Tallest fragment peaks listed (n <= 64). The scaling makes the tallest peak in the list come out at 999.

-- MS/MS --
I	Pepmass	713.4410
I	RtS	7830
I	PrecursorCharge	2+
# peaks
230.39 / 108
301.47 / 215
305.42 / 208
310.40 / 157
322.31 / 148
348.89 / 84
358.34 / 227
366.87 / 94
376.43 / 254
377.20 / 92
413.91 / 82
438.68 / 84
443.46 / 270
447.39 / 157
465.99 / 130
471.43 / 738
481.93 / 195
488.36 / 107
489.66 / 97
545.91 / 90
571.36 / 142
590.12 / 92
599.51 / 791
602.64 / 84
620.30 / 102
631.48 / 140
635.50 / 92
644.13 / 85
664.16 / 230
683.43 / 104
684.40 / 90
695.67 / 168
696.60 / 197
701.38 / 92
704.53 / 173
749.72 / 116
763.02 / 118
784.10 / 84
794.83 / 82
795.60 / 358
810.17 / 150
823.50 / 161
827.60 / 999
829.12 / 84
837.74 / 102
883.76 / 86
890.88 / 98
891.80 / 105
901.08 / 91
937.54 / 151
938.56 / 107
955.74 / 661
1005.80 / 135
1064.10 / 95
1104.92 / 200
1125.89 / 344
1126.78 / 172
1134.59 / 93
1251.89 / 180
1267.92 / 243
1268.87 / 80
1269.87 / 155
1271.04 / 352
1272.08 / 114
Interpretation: (tmt)-AGLQPVPIVFR
Probability: 99%
Molecular formula: C65[13C]4H113N16[15N]O15 | Theoretical neutral mass: 1424.8707 Da | Mass error: -2.3 ppm | Explained intensity: 50% | Bond coverage: 9 of 10 | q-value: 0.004 | Protein: Pyruvate dehydrogenase E1 component subunit beta, mitochondrial (Pdhb, Q9D051)
Fragment ions:
y2 322.31
y5 631.48
y7 827.60
y8 955.74
y10 1125.89
b1 301.47
b2 358.34
b3 471.43
b4 599.51
b5 696.60
b6 795.60
b8 1005.80
b9 1104.92
b10 1251.89
a3 443.46
precursor-H2O 2+ 704.53
y10 13C 1126.78

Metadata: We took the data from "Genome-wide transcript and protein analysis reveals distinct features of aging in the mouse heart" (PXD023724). The sample comes from Mus musculus. Cross-sectional aging study of hearts from genetically diverse Diversity Outbred mice at 6, 12 and 18 months of age, combining transcriptome and TMT proteome data to find age-related changes and genetic loci modulating them. Ten mice of mixed age and sex were labelled per TMT 10-plex batch, and each batch was fractionated. Whole hearts lysed in SDS buffer, reduced/alkylated, methanol/chloroform precipitated, Lys-C/trypsin digested, TMT 10-plex labelled, basic reversed-phase fractionated into 24 fractions, LC-MS/MS on Orbitrap Fusion. The sample: strain: Diversity Outbred; material: heart; mixed in run: 10 mice of ages 6, 12 and 18 months, both sexes. Proteins were subjected to digestion with trypsin. Precursors were fragmented using CID; instrument: Orbitrap Fusion. Fragment m/z values are accurate only to about 0.5.